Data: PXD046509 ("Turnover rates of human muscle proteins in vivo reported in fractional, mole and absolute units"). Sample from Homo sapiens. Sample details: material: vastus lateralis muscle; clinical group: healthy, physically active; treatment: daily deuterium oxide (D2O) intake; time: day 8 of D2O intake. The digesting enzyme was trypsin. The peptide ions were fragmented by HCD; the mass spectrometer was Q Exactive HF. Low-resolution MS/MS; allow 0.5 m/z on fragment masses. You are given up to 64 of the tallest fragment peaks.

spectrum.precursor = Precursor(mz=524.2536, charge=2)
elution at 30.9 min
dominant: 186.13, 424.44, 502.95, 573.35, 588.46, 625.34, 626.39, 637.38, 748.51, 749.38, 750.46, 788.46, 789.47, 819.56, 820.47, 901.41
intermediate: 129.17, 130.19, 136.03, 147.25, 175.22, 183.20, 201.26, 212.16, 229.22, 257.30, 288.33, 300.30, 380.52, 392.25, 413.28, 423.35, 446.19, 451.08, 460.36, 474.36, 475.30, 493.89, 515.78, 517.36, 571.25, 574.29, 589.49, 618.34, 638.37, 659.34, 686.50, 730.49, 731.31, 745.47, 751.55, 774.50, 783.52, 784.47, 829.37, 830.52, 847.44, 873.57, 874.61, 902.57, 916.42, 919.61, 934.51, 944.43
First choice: [Carbamyl]-ANAC[Carbamidomethyl]NSVIR
ID confidence: 90%
Mods: carbamylation on the N-terminus and carbamidomethylation on C4; Bonds covered: 6 of 8; Protein match: Sarcoplasmic/endoplasmic reticulum calcium ATPase 1 (ATP2A1, O14983); Protein positions: 468-476; Taxon: Homo sapiens; Precursor neutral mass: 1046.493 Da; Order taken from the database: A1-N2, S6-V7
Ions assigned:
y1	175.22
a2	201.26
b2-NH3	212.16
b2	229.22
y2	288.33
b3	300.30
b4	460.36
y4	474.36
y5	588.46
y5 M+1	589.49
y6-H2O	730.49
y6	748.51
y6 M+1	749.38
y7	819.56
b8	873.57
b8 M+1	874.61